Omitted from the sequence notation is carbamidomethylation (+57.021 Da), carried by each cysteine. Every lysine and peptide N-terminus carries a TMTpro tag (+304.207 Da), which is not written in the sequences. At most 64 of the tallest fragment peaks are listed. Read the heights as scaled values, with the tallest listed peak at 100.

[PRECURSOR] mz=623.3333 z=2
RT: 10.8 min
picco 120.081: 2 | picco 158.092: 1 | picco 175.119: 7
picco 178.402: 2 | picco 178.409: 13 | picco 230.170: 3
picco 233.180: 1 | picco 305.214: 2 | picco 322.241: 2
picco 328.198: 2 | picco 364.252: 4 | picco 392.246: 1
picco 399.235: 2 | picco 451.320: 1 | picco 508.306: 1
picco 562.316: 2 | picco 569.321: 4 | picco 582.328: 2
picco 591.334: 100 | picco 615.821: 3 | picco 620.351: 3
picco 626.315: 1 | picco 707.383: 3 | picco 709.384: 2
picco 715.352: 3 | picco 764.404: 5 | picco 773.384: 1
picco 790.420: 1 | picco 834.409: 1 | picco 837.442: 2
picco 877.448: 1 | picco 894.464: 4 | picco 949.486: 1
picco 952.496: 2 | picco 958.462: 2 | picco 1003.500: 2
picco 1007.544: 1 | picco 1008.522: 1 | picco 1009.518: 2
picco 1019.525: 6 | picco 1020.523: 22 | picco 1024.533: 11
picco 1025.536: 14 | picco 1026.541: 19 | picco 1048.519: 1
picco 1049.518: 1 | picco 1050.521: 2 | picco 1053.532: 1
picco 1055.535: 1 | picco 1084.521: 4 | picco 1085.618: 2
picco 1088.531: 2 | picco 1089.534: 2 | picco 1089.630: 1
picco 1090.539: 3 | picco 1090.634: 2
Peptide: SM[+15.9949]SFQGIR (fairly confident)
Intensity explained: 49% | Bonds covered: 6 of 7 | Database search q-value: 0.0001 | Protein: Desmoplakin (DSP, P15924) | Protein's organism: Homo sapiens | Observed mass: 1244.652 Da
What each peak is:
591.334	prec-64^2
175.119	y1
894.464	b6-64
364.252	a1
620.351	y5
707.383	y6
837.442	b5-64
958.462	b6
120.081	imm F
562.316	b3-64
709.384	b4-64
328.198	y3-17
305.214	intact tag
392.246	b1
790.420	y7-64
773.384	b4
158.092	y1-17
1053.532	b7-18
626.315	b3
1007.544	b7-64

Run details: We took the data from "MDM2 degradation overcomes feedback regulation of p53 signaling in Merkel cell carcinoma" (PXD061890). Sample species: Homo sapiens. Protein cleavage by trypsin. Setup: Orbitrap Fusion Lumos, HCD.